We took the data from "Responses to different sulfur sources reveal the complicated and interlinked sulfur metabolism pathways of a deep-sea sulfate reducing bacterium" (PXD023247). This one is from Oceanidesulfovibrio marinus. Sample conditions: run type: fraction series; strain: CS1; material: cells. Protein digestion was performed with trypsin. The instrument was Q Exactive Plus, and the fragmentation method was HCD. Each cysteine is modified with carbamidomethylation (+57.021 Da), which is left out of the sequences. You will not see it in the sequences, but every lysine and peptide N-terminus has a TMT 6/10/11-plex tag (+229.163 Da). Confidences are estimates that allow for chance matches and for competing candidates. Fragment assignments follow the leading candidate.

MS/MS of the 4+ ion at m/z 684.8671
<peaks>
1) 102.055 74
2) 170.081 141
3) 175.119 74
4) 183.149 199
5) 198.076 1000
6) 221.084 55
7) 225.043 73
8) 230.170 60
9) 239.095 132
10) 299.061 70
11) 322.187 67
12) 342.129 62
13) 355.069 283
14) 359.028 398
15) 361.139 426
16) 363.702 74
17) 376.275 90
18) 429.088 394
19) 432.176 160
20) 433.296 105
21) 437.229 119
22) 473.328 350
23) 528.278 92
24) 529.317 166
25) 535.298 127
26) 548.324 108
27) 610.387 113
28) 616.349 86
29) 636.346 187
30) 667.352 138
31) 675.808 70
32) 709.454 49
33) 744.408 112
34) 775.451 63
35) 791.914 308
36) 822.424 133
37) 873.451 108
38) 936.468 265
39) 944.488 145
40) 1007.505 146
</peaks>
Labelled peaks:
376.275: y1 +K
473.328: y2 +P
610.387: y3 +H
709.454: y4 +V
791.914: y11(2+)
528.278: y11(3+)
529.317: b3 +DLA
616.349: b4 +S
744.408: b5 +Q
873.451: b6 +E
944.488: b7 +A
342.129: int(PED)
102.055: E immonium
230.170: cleaved tag
First choice: DLASQEAPIPEDFQAWVHPK (99%)
Molecular formula: C120[13C]8H192N28[15N]2O36
Theoretical neutral mass: 2735.4325 Da
Matched intensity: 27%
Bond coverage: 10 of 19
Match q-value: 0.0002
Taxon: Oceanidesulfovibrio marinus
Precursor neutral mass: 2735.439 Da
Residues whose order the peaks leave open: D1-A3, P8-I9, P10-W16